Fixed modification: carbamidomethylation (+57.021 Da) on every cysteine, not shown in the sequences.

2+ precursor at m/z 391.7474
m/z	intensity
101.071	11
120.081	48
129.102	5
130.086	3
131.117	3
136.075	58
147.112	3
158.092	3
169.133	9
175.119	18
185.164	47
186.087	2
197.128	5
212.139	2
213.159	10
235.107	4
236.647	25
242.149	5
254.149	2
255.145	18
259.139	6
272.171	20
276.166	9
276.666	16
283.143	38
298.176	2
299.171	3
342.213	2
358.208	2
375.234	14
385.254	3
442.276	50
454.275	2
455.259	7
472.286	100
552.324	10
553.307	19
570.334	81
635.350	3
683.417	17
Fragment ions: 101.071 is imm Q, 158.092 is y1-NH3, 175.119 is y1, 185.164 is a2, 186.087 is int. QG, 213.159 is b2, 242.149 is int. LQ, 255.145 is y2-NH3, 272.171 is y2, 299.171 is int. LQG, 342.213 is y6^2, 385.254 is y3, 442.276 is y4, 553.307 is y5-NH3, 570.334 is y5, 683.417 is y6
Candidate: VLQGLPR [0.99]
PTMs: none
Elemental formula: C35H63N11O9
Mass error: -1.0 ppm
Share of listed intensity explained: 45%
Bonds covered: 6 of 6
Measured neutral mass: 781.480 Da
Order not shown by the fragments: none

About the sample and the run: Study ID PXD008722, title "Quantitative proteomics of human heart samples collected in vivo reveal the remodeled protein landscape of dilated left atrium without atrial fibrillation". The sample material stems from Homo sapiens. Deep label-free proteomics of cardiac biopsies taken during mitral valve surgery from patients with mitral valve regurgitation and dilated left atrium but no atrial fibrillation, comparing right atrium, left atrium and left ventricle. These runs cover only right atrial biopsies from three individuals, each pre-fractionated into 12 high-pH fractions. Sample conditions: material: right atrium biopsy; clinical group: mitral valve regurgitation; fraction: 11. Digestion enzyme: trypsin. Acquisition details: instrument Q Exactive, fragmentation HCD.